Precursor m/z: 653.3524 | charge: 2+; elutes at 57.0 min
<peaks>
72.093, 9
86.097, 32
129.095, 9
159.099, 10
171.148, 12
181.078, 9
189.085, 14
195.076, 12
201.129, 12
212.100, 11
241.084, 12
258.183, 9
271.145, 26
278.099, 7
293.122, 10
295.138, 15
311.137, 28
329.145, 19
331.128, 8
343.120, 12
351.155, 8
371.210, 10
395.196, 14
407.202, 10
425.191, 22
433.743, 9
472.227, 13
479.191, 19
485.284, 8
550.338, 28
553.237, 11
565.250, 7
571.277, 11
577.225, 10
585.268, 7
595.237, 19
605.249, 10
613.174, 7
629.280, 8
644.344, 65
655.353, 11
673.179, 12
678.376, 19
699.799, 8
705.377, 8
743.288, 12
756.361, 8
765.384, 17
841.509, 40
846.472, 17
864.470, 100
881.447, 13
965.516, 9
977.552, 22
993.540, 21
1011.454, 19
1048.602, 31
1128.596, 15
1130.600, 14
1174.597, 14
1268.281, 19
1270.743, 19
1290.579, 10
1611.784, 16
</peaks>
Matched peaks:
y4	550.34
y6 +WQ	864.47
y7 +I	977.55
y8 +A	1048.60
b3 +QEA	329.15
b6 +IWQ	756.36
b9 +RVY	1174.60
b2-NH3	241.08
b3-H2O	311.14
precursor-H2O++	644.34
Imm-L/I	86.10
Assignment: QEAIWQRVYL
Est. probability: 0.99
Modifications: none; Calculated monoisotopic mass: 1304.6877 Da; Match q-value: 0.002; Protein: Alpha-N-acetylglucosaminidase (NAGLU, P54802); Taxon: Homo sapiens; Residues whose order the peaks leave open: Q1-E2, W5-Q6, R7-Y9

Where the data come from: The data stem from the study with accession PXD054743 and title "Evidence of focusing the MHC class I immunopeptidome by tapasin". Organism of origin: Homo sapiens. Recorded for this sample: strain: LCL 721.220; material: B-lymphoblast cell line; genotype: HLA-B*44:05 with tapasin; extract: MHC class I immunoaffinity purified peptides, acid eluted; fraction: 1. The peptides were not produced by a protease digestion step. The experiment used TripleTOF 5600 as its mass spectrometer.